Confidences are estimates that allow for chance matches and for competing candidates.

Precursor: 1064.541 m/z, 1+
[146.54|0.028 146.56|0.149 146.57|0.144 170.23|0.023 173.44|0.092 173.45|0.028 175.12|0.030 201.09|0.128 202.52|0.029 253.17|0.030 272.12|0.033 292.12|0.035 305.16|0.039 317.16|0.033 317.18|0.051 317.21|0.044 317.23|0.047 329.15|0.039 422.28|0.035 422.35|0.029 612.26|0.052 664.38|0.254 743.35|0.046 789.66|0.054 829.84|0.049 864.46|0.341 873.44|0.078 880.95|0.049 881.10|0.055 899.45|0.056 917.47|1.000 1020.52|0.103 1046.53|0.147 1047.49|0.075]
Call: AEAEQTLRF (very high)
Molecular formula: C46H73N13O16; Bonds covered: 5 of 8; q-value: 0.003; Precursor neutral mass: 1063.534 Da; Order not shown by the fragments: A1-E2, Q5-L7
Labelled peaks:
* 201.09 = b2
* 272.12 = b3
* 329.15 = AEQ internal
* 612.26 = b6-18
* 664.38 = y5
* 743.35 = b7
* 864.46 = y7
* 899.45 = b8
* 1046.53 = parent-18
* 1047.49 = parent-17

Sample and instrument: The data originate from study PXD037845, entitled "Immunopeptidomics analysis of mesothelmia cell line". The material is from Homo sapiens. Protease treatment was omitted before the peptides were measured. These spectra were measured on Orbitrap Fusion.